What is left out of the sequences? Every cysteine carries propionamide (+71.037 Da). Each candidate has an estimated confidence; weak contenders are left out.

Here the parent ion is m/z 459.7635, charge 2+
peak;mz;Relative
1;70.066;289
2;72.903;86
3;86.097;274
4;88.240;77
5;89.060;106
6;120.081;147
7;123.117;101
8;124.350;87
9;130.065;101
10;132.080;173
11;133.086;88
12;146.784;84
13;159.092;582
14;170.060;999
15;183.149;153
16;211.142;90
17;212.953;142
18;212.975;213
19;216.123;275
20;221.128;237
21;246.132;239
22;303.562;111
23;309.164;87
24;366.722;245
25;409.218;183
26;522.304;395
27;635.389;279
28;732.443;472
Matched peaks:
409.218	y3
522.304	y4
635.389	y5
732.443	y6
366.722	y6^2
183.149	internal PL-28
211.142	internal PL
70.066	imm. P
86.097	imm. L/I
120.081	imm. F
159.092	imm. W
Putative IDs: {"WPLLFSR": "99%"}
Monoisotopic mass: 917.5123 Da | Error: +0.1 ppm | Backbone bonds with an ion: 4 of 6 | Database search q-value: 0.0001

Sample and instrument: Species of origin: Bos taurus. Sample details: strain: German Holstein; material: kidney cortex and medulla; medium: total mixed ration, 15% crude protein. The protein sample was treated with trypsin for digestion. Instrument: Q Exactive HF.